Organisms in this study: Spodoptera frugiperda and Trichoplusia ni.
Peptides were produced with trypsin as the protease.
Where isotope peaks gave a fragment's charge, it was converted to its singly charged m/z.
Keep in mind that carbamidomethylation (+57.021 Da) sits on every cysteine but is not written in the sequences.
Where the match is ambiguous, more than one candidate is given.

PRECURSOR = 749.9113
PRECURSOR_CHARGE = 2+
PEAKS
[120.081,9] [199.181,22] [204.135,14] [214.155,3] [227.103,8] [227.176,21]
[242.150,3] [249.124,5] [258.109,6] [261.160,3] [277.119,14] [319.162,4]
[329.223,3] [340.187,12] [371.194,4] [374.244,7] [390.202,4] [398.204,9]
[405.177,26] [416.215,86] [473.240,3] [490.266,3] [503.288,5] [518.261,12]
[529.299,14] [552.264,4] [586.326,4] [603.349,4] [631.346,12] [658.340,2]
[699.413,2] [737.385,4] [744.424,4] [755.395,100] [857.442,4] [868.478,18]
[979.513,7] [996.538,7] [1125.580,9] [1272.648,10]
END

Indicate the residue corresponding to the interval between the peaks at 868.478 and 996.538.
The separation is 128.060, consistent with glutamine (Q) at residue mass 128.059.

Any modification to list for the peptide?
Negative.

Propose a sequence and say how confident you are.
LLFEQIPEIPDGK
Confidence in the match: 0.99

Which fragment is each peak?
ion	m/z
y2	204.135
y3	319.162
y4	416.215
y5	529.299
y6	658.340
y7	755.395
y8	868.478
y9	996.538
y10	1125.580
y11	1272.648
b2	227.176
b3	374.244
b4	503.288
b5	631.346
b6	744.424
y4-H2O	398.204
y7-H2O	737.385
y9-NH3	979.513
a2	199.181
a5	603.349
internal-QI-CO	214.155
internal-PE	227.103
internal-QI	242.150
internal-FE-CO	249.124
internal-EQ	258.109
internal-LF	261.160
internal-FE	277.119
internal-IPE	340.187
internal-EQI	371.194
internal-LFE	390.202
internal-FEQ	405.177
internal-LFEQ	518.261
internal-PEIPD	552.264
imm F	120.081

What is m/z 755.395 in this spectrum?
It is y7 at m/z 755.395: the last 7 residues (PEIPDGK), charge 1+.

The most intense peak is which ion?
m/z 755.395 corresponds to y7, i.e. the last 7 residues (PEIPDGK), charge 1+.

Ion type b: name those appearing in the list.
b2, b3, b4, b5 and b6.